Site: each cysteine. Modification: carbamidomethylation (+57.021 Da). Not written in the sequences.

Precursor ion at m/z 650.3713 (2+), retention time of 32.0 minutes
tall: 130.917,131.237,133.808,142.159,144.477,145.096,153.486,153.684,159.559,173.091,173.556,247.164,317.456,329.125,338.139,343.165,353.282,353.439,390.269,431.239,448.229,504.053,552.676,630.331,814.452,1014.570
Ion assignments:
431.239 y3
630.331 y5
814.452 y7
1014.570 y9
173.091 b2
145.096 a2
Peptide call: TALSIALAQHFK (90%)
PTMs: none
Formula: C60H98N16O16
Error: -5.1 ppm
Bond coverage: 5 of 11
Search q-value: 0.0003
Organism: Flavobacterium johnsoniae
Measured neutral mass: 1298.728 Da
Order taken from the database: T1-A2, S4-I5, A6-L7, A8-Q9, H10-K12

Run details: The analysed material came from Flavobacterium johnsoniae UW101. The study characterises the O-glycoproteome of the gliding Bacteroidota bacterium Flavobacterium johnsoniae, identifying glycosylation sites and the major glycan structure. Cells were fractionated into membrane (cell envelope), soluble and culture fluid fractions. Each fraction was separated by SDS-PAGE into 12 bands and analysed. Proteins were proteolysed with trypsin. Acquisition instrument: Orbitrap Fusion Lumos.